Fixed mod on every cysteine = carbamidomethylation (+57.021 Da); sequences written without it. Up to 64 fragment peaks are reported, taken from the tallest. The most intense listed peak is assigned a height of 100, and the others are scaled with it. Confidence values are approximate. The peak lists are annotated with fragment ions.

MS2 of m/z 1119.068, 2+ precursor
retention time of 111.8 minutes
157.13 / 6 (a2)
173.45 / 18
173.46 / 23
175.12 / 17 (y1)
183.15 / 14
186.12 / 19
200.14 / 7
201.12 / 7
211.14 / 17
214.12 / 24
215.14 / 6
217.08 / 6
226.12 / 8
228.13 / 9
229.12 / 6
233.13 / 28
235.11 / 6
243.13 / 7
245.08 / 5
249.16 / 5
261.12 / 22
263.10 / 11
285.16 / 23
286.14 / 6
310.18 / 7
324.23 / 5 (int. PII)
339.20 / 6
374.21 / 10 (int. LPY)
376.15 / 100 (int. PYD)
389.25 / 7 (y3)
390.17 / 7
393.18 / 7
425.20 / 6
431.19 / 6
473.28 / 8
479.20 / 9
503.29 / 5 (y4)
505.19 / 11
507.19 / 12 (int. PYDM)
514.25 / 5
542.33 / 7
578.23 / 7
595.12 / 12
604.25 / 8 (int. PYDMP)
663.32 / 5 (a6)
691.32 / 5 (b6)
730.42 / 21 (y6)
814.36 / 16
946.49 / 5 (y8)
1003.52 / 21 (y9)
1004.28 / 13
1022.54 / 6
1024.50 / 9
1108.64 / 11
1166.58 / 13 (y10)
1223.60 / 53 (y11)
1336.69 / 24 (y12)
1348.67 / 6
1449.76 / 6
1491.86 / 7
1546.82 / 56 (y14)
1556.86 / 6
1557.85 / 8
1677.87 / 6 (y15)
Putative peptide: ALPYDMPIIGYGTDNINTLR
Probability correct: 99%
Chemical formula: C100H157N25O31S; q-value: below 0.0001; Taxon: Fusobacterium nucleatum

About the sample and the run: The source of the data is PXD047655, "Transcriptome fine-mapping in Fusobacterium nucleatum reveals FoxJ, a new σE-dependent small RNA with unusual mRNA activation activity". Taxonomy: Fusobacterium nucleatum subsp. nucleatum ATCC 23726. The sample: strain: ATCC 23726; material: cells; genome: NZ_CP028109.1. Digest: trypsin. Instrument: Orbitrap Fusion; fragmentation: HCD.